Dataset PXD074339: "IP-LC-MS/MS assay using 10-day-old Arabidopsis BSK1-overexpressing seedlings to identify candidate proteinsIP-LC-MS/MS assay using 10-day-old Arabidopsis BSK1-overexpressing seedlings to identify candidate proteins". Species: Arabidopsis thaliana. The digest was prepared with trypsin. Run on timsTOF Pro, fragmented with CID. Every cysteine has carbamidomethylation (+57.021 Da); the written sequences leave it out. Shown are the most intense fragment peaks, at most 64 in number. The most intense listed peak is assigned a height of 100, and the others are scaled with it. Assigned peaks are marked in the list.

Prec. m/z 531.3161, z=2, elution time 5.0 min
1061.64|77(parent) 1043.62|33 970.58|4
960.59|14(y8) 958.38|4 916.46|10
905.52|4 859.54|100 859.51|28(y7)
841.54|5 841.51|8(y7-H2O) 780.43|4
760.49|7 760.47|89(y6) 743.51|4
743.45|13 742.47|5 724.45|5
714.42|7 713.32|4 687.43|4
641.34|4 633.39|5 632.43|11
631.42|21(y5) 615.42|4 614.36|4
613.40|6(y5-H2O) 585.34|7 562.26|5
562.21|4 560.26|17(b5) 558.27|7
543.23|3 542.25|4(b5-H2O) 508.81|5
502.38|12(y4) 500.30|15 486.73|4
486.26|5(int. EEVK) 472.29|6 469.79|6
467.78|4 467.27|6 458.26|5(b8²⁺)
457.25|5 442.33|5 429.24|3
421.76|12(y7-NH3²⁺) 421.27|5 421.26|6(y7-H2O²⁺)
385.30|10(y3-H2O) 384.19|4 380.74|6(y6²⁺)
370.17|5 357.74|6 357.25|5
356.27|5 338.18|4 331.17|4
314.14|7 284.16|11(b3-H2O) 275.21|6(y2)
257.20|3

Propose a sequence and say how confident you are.
TTVEEVKKK
Confidence: 99%

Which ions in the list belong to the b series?
b5 and b8.

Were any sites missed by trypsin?
Count: 2. Location: after K7 and K8.

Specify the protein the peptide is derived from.
MA3 DOMAIN-CONTAINING TRANSLATION REGULATORY FACTOR 3 (MRF3, Q8W4Q4), residues 276 to 284; number of other genes with the same peptide: 1.

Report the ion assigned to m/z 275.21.
That peak, m/z 275.21, is y2: the last 2 residues (KK), charge 1+.